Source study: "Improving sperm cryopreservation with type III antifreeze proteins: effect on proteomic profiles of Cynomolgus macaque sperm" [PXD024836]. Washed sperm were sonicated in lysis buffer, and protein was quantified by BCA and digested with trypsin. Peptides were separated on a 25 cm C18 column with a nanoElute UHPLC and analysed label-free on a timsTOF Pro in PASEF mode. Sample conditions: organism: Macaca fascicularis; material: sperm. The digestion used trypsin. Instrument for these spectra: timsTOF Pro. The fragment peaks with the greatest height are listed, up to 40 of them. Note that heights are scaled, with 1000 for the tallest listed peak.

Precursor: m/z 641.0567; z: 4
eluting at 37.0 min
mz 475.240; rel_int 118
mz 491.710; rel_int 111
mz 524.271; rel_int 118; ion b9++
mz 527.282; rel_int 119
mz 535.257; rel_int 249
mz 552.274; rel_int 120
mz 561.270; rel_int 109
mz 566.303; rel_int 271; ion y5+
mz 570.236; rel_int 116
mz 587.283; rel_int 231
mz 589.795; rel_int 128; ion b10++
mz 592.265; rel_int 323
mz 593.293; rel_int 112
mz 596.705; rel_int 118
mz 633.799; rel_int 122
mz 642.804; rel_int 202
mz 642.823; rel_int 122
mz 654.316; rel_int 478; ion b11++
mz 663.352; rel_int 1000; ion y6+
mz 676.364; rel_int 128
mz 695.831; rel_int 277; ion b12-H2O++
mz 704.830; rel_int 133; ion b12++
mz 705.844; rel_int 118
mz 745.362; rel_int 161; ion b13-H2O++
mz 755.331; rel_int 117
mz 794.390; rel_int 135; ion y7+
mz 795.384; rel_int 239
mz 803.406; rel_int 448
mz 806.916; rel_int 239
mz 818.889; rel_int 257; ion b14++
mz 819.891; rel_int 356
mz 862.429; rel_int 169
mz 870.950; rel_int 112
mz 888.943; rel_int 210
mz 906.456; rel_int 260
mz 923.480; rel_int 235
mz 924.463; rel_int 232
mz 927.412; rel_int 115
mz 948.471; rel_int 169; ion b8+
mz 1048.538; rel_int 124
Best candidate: MNLRPQHAVMETVEMMPGPQHK [90%]
Elemental formula: C108H177N33O31S4
Theoretical neutral mass: 2560.2171 Da
Mass error: -7.6 ppm
Share of listed intensity explained: 37%
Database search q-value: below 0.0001
Stretches of unproven order: M1-A8, V13-E14, G18-K22